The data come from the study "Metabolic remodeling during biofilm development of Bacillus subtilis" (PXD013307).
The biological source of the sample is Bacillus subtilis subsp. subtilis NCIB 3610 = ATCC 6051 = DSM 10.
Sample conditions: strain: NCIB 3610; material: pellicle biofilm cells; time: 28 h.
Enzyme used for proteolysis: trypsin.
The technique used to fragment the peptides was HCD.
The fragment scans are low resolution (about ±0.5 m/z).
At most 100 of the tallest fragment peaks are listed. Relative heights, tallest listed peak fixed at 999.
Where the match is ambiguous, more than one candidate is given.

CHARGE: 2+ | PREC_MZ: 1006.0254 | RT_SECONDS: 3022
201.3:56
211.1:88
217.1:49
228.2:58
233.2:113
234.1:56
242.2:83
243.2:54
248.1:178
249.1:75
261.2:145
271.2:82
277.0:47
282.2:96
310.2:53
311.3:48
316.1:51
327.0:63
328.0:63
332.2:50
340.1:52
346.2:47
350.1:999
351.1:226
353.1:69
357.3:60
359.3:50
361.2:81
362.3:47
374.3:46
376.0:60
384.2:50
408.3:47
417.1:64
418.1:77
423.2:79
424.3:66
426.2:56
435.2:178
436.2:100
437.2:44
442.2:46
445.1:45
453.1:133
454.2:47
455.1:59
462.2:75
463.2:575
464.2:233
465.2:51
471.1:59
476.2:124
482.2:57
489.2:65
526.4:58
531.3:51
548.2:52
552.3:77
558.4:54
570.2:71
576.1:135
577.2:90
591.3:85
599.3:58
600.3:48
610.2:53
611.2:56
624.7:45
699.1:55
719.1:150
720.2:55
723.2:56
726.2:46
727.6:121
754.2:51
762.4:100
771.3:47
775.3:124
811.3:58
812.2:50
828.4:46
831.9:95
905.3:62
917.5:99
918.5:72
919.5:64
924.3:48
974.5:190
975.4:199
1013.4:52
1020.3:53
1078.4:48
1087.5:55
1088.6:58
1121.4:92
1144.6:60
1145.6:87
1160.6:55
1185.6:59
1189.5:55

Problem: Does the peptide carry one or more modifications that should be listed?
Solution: No, none.

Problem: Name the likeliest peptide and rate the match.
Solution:
1) SDFIIFSGGLGPTKDDLTK 99%

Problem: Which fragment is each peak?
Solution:
| m/z | ion |
|---|---|
| 248.1 | y2 |
| 350.1 | b3 |
| 351.1 | b3 isotope |
| 361.2 | y3 |
| 435.2 | a4 |
| 445.1 | b4-H2O |
| 463.2 | b4 |
| 464.2 | b4 isotope |
| 476.2 | y4 |
| 548.2 | a5 |
| 576.1 | b5 |
| 591.3 | y5 |
| 723.2 | b6 |
| 775.3 | y15²⁺ |
| 831.9 | y16²⁺ |
| 917.5 | y8 |
| 918.5 | y8 isotope |
| 974.5 | y9 |
| 1087.5 | y10 |
| 1144.6 | y11 |